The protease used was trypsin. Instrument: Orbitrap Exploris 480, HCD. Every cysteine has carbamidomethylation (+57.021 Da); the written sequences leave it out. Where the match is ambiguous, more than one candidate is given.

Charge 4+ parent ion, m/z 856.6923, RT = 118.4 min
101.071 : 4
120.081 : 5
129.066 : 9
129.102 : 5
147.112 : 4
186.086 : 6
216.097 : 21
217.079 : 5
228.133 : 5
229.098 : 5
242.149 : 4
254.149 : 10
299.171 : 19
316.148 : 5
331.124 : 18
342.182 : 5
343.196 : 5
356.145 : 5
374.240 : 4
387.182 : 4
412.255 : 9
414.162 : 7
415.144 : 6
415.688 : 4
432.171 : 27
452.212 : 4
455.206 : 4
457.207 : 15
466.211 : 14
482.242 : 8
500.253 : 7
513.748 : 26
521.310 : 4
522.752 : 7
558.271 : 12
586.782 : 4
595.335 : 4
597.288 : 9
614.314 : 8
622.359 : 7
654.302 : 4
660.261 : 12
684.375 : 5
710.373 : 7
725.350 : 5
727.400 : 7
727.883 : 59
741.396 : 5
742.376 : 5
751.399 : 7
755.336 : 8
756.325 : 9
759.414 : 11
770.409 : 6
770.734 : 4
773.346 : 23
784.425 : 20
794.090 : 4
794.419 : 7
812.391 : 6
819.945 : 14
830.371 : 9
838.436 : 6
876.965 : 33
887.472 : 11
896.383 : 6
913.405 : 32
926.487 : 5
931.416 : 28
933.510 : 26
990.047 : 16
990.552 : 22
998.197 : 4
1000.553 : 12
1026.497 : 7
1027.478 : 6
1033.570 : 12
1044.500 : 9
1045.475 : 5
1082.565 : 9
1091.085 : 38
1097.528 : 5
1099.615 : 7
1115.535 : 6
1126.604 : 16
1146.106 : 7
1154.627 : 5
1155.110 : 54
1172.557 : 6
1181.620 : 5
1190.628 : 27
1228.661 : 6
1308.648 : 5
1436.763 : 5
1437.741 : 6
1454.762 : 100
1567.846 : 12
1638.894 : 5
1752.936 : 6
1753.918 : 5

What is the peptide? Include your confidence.
TNDTPMIGTLAGAN[Deamidated]SLLNALPEEVIQHTFNLK, 0.99

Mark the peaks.
  147.11 y1
  374.24 y3
  521.31 y4
  622.36 y5
  759.41 y6
  887.47 y7
  1000.55 y8
  1099.62 y9
  1228.66 y10
  1454.76 y12
  727.88 y12²⁺
  1567.85 y13
  784.43 y13²⁺
  1638.89 y14
  819.95 y14²⁺
  1752.94 y15
  876.97 y15²⁺
  933.51 y16²⁺
  990.05 y17²⁺
  1033.57 y18²⁺
  1091.09 y19²⁺
  1126.60 y20²⁺
  751.40 y20³⁺
  1155.11 y21²⁺
  770.41 y21³⁺
  1190.63 y22²⁺
  794.09 y22³⁺
  998.20 y28³⁺
  216.10 b2
  331.12 b3
  432.17 b4
  660.26 b6
  773.35 b7
  830.37 b8
  931.42 b9
  1044.50 b10
  1115.54 b11
  1172.56 b12
  129.10 y1-H2O
  741.40 y6-H2O
  742.38 y6-NH3
  1436.76 y12-H2O
  1437.74 y12-NH3
  1082.57 y19-NH3²⁺
  1146.11 y21-H2O²⁺
  1181.62 y22-H2O²⁺
  414.16 b4-H2O
  415.14 b4-NH3
  755.34 b7-H2O
  756.33 b7-NH3
  913.41 b9-H2O
  1026.50 b10-H2O
  1027.48 b10-NH3
  1097.53 b11-H2O
  129.07 int AG
  186.09 int NA
  228.13 int LN
  229.10 int PM
  242.15 int IQ
  299.17 int LNA
  316.15 int N[Deamidated]SL
  342.18 int PMI
  343.20 int GTLA
  356.15 int PEE
  412.26 int LLNA
  500.25 int PMIGT
  101.07 Q immonium
  120.08 F immonium
  794.42 y22³⁺ isotope
  990.55 y17²⁺ isotope

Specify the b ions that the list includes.
b2, b3, b4, b6, b7, b8, b9, b10, b11 and b12.

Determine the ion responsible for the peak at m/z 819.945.
m/z 819.945: y14²⁺, the last 14 residues (ALPEEVIQHTFNLK), charge 2+.

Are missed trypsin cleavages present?
None were missed.

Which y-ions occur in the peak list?
y1, y3, y4, y5, y6, y7, y8, y9, y10, y12, y13, y14, y15, y16, y17, y18, y19, y20, y21, y22 and y28.